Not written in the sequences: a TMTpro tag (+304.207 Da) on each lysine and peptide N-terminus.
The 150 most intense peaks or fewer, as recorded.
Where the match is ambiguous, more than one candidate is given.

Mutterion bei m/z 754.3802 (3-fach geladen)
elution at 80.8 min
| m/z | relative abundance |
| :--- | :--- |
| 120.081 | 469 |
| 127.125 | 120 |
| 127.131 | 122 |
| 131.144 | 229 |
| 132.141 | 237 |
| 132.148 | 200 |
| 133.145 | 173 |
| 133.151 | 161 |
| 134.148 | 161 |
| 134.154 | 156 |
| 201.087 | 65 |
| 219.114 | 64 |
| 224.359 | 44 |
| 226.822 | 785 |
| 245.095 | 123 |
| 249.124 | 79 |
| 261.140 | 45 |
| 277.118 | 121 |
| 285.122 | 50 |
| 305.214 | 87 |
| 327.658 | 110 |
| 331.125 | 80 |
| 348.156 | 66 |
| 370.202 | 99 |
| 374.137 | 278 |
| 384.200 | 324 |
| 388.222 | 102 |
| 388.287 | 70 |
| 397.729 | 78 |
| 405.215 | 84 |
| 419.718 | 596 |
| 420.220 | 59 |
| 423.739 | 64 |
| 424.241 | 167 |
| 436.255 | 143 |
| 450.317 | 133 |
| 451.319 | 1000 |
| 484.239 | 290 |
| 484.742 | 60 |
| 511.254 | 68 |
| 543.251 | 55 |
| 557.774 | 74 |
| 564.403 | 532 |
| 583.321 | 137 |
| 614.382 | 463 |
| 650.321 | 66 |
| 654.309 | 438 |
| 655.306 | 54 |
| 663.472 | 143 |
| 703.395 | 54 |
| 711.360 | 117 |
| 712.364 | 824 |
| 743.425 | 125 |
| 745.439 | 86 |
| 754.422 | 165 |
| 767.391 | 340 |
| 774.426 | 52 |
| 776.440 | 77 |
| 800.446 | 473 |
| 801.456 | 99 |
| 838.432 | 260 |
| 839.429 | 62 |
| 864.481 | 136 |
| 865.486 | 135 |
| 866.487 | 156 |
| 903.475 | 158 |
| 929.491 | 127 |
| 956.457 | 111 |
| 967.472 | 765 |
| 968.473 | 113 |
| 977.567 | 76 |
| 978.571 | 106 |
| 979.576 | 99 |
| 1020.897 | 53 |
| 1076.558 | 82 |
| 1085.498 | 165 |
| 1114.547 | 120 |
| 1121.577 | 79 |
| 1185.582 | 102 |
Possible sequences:
- SM[Oxidation]DLAEFAFEGEYK | firm
Formula: C90[13C]14H155N17[15N]4O32S | Monoisotopic mass: 2260.1219 Da | Source protein: Porin (Bd0574, Q6MQA4) | Position in protein: 96-109 | Protein's organism: Bdellovibrio bacteriovorus
Assignments: y1 (451.319), b6 (967.472), y4 (800.446), imm F (120.081), y2 (614.382), b3 (654.309), b4 (767.391), b5 (838.432), reporter (132.141), reporter (131.144), reporter (132.148), reporter (133.145), reporter (133.151), reporter (134.148), b6-CH4SO (903.475), reporter (134.154), y5 (929.491), y3 (743.425), reporter (127.131), int EF (277.118), b7 (1114.547), reporter (127.125), b6 M+1 (968.473), b8 (1185.582), y4 M+1 (801.456), intact tag (305.214), y6 (1076.558), b8-CH4SO (1121.577), int EF-CO (249.124), int AEF (348.156), int AE (201.087), int FA (219.114), b5 M+1 (839.429), b4-CH4SO (703.395), b5-CH4SO (774.426)
Probable second peptide in the scan: MFEPM[Oxidation]ELTNDAVIK/3 at m/z 754.74, with y2 (564.403), b2 (583.321), y3 (663.472), b3 (712.364), b5 (956.457), b6 (1085.498)

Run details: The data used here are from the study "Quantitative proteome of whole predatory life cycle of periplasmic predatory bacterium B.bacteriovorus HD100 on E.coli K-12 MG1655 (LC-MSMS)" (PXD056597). The sample under study is from Bdellovibrio bacteriovorus HD100. Recorded for this sample: strain: HD100 and K-12 MG1655; material: cell pellet; genotype: wild type; medium: Ca/HEPES buffer. The peptides result from digestion with trypsin. Spectrometer: Orbitrap Fusion Lumos.